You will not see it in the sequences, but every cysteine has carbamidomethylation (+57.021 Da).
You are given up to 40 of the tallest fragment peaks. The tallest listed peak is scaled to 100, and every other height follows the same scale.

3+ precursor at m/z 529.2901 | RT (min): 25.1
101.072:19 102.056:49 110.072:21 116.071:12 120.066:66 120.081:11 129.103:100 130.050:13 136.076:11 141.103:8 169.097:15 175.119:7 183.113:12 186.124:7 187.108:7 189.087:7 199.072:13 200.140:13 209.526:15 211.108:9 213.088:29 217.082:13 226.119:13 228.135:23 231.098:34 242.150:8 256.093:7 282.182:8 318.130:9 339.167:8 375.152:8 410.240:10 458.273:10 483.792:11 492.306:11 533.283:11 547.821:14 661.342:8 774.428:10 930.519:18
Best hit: KNSKPAIQVQVGSET
Match confidence: probable
Molecular formula: C67H116N20O24 | Calculated monoisotopic mass: 1584.8471 Da | Precursor error: +0.8 ppm | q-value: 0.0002 | Protein match: Uncharacterized protein (BOX15_Mlig032526g1, A0A267FBX4) | Order not fixed by the main ion series: K1-K4, P5-V9, V11-E14
Annotation: y(1) (120.066), y(1)-H2O (102.056), y(2)-H2O (231.098), imm(Q) (101.072), b(10)++ (547.821), b(2)-NH3 (226.119), b(9)++ (483.792), internal-PAIQ (410.240), b(4) (458.273), y(3)-H2O (318.130), y(4)-H2O (375.152), internal-PAI (282.182)

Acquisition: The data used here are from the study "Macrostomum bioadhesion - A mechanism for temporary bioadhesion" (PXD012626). The sample is from Macrostomum lignano. Experimental condition: strain: DV1; material: tail tissue; extract: deglycosylated. The protease here was Lys-N. The measurements used Q Exactive as the mass spectrometer and HCD for fragmentation.